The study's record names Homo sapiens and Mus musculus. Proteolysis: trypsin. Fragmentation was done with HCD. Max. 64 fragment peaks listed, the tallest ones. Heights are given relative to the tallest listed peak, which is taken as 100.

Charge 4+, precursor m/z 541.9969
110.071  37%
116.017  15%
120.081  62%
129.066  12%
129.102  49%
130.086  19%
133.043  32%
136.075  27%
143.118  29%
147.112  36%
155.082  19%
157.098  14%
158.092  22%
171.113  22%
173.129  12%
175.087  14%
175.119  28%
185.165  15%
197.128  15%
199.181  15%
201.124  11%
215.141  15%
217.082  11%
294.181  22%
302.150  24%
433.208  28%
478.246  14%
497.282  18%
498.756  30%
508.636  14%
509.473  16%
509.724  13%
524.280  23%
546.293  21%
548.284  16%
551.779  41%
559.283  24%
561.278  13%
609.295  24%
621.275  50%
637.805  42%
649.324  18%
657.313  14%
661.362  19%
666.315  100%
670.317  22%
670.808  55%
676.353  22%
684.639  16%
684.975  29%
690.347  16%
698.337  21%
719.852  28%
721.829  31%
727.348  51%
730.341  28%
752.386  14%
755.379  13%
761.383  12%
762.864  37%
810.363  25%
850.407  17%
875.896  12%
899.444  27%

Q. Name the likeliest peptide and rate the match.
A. IPGFMC(+57.02)QGGDFTRHNGTGGR (confident)

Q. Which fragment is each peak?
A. {"immonium H": 110.071, "immonium F": 120.081, "immonium C(cam)": 133.043, "y1-NH3": 158.092, "y1": 175.119, "internal PGF": 302.150, "y9^2": 478.246, "y10^2": 551.779, "y6": 561.278, "y11^2": 609.295, "y12^2": 637.805, "y13-H2O^2": 657.313, "y13^2": 666.315, "y19^3": 684.639, "y19^3+i": 684.975, "y7": 698.337, "y14-NH3^2": 721.829, "y14^2": 730.341, "y15^2": 810.363}

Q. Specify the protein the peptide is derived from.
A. Peptidyl-prolyl cis-trans isomerase A (Ppia, P17742, Mus musculus), residues 57 to 76.